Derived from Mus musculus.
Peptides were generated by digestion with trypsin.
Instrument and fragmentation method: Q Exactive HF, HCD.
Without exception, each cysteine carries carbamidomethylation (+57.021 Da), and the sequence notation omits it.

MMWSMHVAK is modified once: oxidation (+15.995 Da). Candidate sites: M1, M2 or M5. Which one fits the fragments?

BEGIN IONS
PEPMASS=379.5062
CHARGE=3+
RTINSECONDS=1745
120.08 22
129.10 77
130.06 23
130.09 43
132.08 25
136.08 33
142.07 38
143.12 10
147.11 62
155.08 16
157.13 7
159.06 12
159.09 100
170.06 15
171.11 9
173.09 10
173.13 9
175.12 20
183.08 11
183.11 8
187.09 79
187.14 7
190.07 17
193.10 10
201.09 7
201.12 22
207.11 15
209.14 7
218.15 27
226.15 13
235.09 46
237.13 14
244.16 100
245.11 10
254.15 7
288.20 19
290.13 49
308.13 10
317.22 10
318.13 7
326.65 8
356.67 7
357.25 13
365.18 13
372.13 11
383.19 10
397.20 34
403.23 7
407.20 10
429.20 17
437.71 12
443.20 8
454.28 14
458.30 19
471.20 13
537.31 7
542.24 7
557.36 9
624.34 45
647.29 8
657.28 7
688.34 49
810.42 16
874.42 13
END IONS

Localization to M5 is in line with y_7 2+ at 437.71, y_6 at 688.34 and y_7 at 874.42; localization to M2 is not. Evidence: y_7 2+ at 437.71, y_6 at 688.34 and y_7 at 874.42. Fits M5. Does not fit M1. It sits on M5: MMWSM(+15.99)HVAK.

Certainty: 0.99
Peak identities:
| m/z | ion |
|---|---|
| 147.11 | y_1 |
| 218.15 | y_2 |
| 317.22 | y_3 |
| 454.28 | y_4 |
| 688.34 | y_6 |
| 874.42 | y_7 |
| 437.71 | y_7 2+ |
| 129.10 | y_1-H2O |
| 130.09 | y_1-NH3 |
| 201.12 | y_2-NH3 |
| 537.31 | y_5-CH4SO |
| 624.34 | y_6-CH4SO |
| 810.42 | y_7-CH4SO |
| 429.20 | y_7-NH3 2+ |
| 235.09 | a_2 |
| 372.13 | internal SM(+15.99)H |
| 471.20 | internal SM(+15.99)HV |
| 159.09 | imm. W |